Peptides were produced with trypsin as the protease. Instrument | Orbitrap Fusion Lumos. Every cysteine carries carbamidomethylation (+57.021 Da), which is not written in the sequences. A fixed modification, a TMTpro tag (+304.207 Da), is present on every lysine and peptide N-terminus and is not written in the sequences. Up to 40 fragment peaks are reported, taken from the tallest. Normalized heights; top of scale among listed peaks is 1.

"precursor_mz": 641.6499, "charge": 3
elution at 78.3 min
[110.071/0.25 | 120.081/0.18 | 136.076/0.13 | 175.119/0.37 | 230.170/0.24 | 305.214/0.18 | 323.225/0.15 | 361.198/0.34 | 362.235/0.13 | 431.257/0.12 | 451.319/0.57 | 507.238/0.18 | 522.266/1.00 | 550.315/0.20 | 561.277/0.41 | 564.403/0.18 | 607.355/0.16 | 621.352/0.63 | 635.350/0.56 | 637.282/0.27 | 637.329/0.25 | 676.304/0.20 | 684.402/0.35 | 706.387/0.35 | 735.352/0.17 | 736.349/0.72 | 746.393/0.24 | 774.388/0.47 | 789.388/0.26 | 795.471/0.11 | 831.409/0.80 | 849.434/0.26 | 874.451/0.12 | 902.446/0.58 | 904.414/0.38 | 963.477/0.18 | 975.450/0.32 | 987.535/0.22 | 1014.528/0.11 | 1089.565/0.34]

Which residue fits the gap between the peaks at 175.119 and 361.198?
Delta = 186.079; match: tryptophan (W) (residue mass 186.079).

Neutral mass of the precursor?
1921.928 Da, found by subtracting 1.00728 from the m/z and multiplying the difference by 3.

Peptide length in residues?
Number of residues: 14.

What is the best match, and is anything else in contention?
GCLANQADLDAEWR
Conf.: 0.99

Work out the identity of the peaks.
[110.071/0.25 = none | 120.081/0.18 = none | 136.076/0.13 = none | 175.119/0.37 = y1 | 230.170/0.24 = none | 305.214/0.18 = intact tag | 323.225/0.15 = none | 361.198/0.34 = y2 | 362.235/0.13 = b1 | 431.257/0.12 = none | 451.319/0.57 = none | 507.238/0.18 = none | 522.266/1.00 = b2 | 550.315/0.20 = none | 561.277/0.41 = y4 | 564.403/0.18 = none | 607.355/0.16 = a3 | 621.352/0.63 = none | 635.350/0.56 = b3 | 637.282/0.27 = none | 637.329/0.25 = none | 676.304/0.20 = y5 | 684.402/0.35 = none | 706.387/0.35 = b4 | 735.352/0.17 = none | 736.349/0.72 = none | 746.393/0.24 = none | 774.388/0.47 = none | 789.388/0.26 = y6 | 795.471/0.11 = none | 831.409/0.80 = none | 849.434/0.26 = none | 874.451/0.12 = none | 902.446/0.58 = none | 904.414/0.38 = y7 | 963.477/0.18 = none | 975.450/0.32 = y8 | 987.535/0.22 = none | 1014.528/0.11 = none | 1089.565/0.34 = none]

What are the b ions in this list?
b1, b2, b3 and b4.

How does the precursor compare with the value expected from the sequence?
The deviation from the calculated m/z of 641.6498 is +0.1 ppm.

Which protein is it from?
Glypican-1 (Gpc1, Q9QZF2), residues 277 to 290.